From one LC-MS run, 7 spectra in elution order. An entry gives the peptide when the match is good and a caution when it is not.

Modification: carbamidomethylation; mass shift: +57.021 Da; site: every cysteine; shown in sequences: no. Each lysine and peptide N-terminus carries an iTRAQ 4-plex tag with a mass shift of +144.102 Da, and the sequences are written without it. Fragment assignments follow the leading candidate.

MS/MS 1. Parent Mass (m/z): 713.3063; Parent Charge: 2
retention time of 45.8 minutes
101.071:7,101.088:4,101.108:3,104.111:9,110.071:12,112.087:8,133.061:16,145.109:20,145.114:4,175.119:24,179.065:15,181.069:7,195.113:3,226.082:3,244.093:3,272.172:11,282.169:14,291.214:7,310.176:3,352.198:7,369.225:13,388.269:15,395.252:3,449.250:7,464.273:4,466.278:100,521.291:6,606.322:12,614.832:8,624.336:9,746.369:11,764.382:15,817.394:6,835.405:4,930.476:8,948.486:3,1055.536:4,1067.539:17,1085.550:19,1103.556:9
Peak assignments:
- 175.119: y1
- 272.172: y2
- 369.225: y3
- 466.278: y4
- 282.169: b1
- 395.252: b2
- 352.198: y3-NH3
- 449.250: y4-NH3
- 464.273: b3-H3PO4
- 521.291: b4-H3PO4
- 195.113: int. PP
- 110.071: immonium H
- 112.087: immonium R-NH3
- 145.109: cleaved tag
Top candidate: HLS[+79.9663]GSSS[+79.9663]PPPR
Probability: 55%
Close rivals: HLS[+79.9663]GS[+79.9663]SSPPPR (15%); HLSGS[+79.9663]SS[+79.9663]PPPR (10%); HLSGSS[+79.9663]S[+79.9663]PPPR (5%)

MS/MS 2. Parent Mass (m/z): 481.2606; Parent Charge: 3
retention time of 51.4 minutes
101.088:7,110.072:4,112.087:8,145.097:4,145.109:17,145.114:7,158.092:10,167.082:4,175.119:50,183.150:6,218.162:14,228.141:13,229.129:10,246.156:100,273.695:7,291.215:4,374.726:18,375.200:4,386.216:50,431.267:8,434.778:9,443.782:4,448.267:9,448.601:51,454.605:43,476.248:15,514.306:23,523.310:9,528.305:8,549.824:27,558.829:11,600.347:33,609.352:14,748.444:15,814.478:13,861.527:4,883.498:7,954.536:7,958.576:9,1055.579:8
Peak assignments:
- 175.119: y1
- 246.156: y2
- 375.200: y3
- 476.248: y4
- 748.444: y5
- 374.726: y5²⁺
- 861.527: y6
- 431.267: y6²⁺
- 958.576: y7
- 523.310: y8²⁺
- 558.829: y9²⁺
- 158.092: y1-NH3
- 229.129: y2-NH3
- 514.306: y8-H2O²⁺
- 386.216: b3-H3PO4
- 434.778: b6-H3PO4²⁺
- 549.824: b8-H3PO4²⁺
- 448.601: precursor-H3PO4³⁺
- 112.087: immonium R-NH3
- 145.109: cleaved tag
Top candidate: T[+79.9663]ASPLKTEAR
Probability: 60%
Close rivals: TAS[+79.9663]PLKTEAR (40%)

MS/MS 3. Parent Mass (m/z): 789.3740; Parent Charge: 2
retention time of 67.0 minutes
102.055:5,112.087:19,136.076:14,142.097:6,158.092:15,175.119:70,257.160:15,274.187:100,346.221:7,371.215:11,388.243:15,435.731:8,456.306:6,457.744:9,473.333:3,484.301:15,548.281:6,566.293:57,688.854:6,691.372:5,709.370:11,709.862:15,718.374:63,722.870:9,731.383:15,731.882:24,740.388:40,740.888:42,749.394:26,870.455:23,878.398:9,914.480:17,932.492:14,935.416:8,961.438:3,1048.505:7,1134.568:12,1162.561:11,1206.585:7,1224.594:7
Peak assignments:
- 175.119: y1
- 274.187: y2
- 566.293: y4
- 388.243: b2
- 158.092: y1-NH3
- 257.160: y2-NH3
- 548.281: y4-H2O
- 878.398: y7-H3PO4
- 371.215: b2-NH3
- 484.301: b3-NH3
- 914.480: b7-H3PO4
- 457.744: b7-H3PO4²⁺
- 1206.585: b9-H3PO4
- 473.333: a3
- 740.388: precursor-H3PO4²⁺
- 102.055: immonium E
- 112.087: immonium R-NH3
- 136.076: immonium Y
- 740.888: precursor-H3PO4²⁺+i
Top candidate: SRLTS[+79.9663]QDYEVR
Probability: 90%
Close rivals: SRLT[+79.9663]SQDYEVR (5%)
Calculated monoisotopic mass: 1576.7368 Da
Order not shown by the fragments: S1-R2, L3-D7, Y8-E9

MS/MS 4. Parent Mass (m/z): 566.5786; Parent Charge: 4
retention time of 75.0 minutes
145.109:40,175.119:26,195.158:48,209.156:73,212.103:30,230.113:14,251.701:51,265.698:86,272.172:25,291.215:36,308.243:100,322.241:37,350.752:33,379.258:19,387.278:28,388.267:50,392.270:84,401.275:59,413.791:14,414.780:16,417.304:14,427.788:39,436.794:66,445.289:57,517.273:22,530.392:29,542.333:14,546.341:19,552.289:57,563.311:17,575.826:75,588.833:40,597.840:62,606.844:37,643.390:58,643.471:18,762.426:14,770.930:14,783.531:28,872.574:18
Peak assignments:
- 291.215: y1
- 388.267: y2
- 445.289: y3
- 546.341: y4
- 643.390: y5
- 417.304: b1
- 209.156: b1²⁺
- 530.392: b2
- 265.698: b2²⁺
- 643.471: b3
- 322.241: b3²⁺
- 350.752: b4²⁺
- 401.275: b5²⁺
- 872.574: b6
- 436.794: b6²⁺
- 597.840: y10-H3PO4²⁺
- 783.531: b5-H2O
- 392.270: b5-H2O²⁺
- 427.788: b6-H2O²⁺
- 212.103: int. GTA-H2O
- 230.113: int. GTA
- 145.109: cleaved tag
Top candidate: KLIGTAVPQRTS[+79.9663]PTGPK
Probability: 80%
Close rivals: KLIGTAVPQRT[+79.9663]SPTGPK (10%); KLIGT[+79.9663]AVPQRTSPTGPK (10%)

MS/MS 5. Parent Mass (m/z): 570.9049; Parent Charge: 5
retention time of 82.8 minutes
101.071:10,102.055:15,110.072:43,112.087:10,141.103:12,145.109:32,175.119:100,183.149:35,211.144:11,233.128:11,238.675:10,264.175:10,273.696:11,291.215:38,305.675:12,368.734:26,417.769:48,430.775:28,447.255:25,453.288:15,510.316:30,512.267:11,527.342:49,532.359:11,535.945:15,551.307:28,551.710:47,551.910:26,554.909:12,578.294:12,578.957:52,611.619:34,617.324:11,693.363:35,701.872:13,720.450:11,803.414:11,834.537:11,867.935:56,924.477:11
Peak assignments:
- 175.119: y1
- 527.342: y4
- 264.175: y4²⁺
- 834.537: y7
- 417.769: y7²⁺
- 453.288: y8²⁺
- 447.255: b5²⁺
- 611.619: b13³⁺
- 510.316: y4-NH3
- 720.450: y6-NH3
- 803.414: b12-H3PO4²⁺
- 867.935: b13-H3PO4²⁺
- 924.477: b14-H3PO4²⁺
- 551.307: precursor-H3PO4⁵⁺
- 183.149: int. PL-CO
- 211.144: int. PL
- 101.071: immonium Q
- 102.055: immonium E
- 112.087: immonium R-NH3
- 145.109: cleaved tag
Top candidate: SKPYES[+79.9663]SQRNSAEIAPPLPVRR
Probability: 35%
Close rivals: SKPYESS[+79.9663]QRNSAEIAPPLPVRR (20%); SKPYESSQRNS[+79.9663]AEIAPPLPVRR (15%); S[+79.9663]KPYESSQRNSAEIAPPLPVRR (15%)

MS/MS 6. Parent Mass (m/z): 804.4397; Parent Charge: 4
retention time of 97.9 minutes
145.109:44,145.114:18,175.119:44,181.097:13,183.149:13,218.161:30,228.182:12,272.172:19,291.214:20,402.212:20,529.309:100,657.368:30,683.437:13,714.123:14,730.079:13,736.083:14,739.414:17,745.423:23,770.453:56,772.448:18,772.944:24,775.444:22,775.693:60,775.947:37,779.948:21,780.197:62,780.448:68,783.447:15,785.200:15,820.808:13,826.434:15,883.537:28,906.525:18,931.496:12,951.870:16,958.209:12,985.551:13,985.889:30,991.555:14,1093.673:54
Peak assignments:
- 175.119: y1
- 529.309: y5
- 657.368: y6
- 770.453: y7
- 883.537: y8
- 1093.673: y10
- 683.437: y11²⁺
- 714.123: y15³⁺
- 402.212: b3-H3PO4
- 218.161: a1
- 779.948: precursor-H3PO4⁴⁺
- 145.109: cleaved tag
- 780.197: precursor-H3PO4⁴⁺+i
- 780.448: precursor-H3PO4⁴⁺+2i
Top candidate: TS[+79.9663]SSETEEKKTEKPLILQPLGSR
Probability: 30%
Close rivals: TSS[+79.9663]SETEEKKTEKPLILQPLGSR (25%); T[+79.9663]SSSETEEKKTEKPLILQPLGSR (20%); TSSS[+79.9663]ETEEKKTEKPLILQPLGSR (10%)

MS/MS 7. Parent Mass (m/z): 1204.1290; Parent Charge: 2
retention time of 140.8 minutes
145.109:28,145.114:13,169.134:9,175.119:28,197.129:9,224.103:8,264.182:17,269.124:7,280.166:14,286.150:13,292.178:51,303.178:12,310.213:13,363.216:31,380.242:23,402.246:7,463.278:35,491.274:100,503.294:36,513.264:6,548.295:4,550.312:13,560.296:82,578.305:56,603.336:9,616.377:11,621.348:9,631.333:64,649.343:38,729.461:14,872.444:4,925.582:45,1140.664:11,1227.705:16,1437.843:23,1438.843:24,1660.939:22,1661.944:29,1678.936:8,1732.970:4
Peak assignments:
- 175.119: y1
- 303.178: y2
- 402.246: y3
- 503.294: y4
- 616.377: y5
- 729.461: y6
- 925.582: y8
- 1140.664: y10
- 1227.705: y11
- 1437.843: y13
- 292.178: b1
- 363.216: b2
- 491.274: b3
- 578.305: b4
- 649.343: b5
- 286.150: y2-NH3
- 1660.939: y16-H3PO4
- 560.296: b4-H2O
- 631.333: b5-H2O
- 872.444: b8-H3PO4
- 264.182: a1
- 463.278: a3
- 550.312: a4
- 621.348: a5
- 169.134: int. PV-CO
- 197.129: int. PV
- 310.213: int. PVL
- 513.264: int. PLSSQ
- 145.109: cleaved tag
- 1438.843: y13+i
- 1661.944: y16-H3PO4+i
Top candidate: FAQSAPGS[+79.9663]PLSSQPVLITVQR
Probability: 99%
Close rivals: none
Calculated monoisotopic mass: 2406.2430 Da
Order not shown by the fragments: P6-S8, P9-L10, S12-Q13, P14-V15

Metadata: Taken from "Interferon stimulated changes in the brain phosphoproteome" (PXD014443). This one is from Mus musculus. The sample: material: primary astrocytes; extract: singly phosphorylated peptides; fraction: 2. The digestion used trypsin. Data acquired on Q Exactive.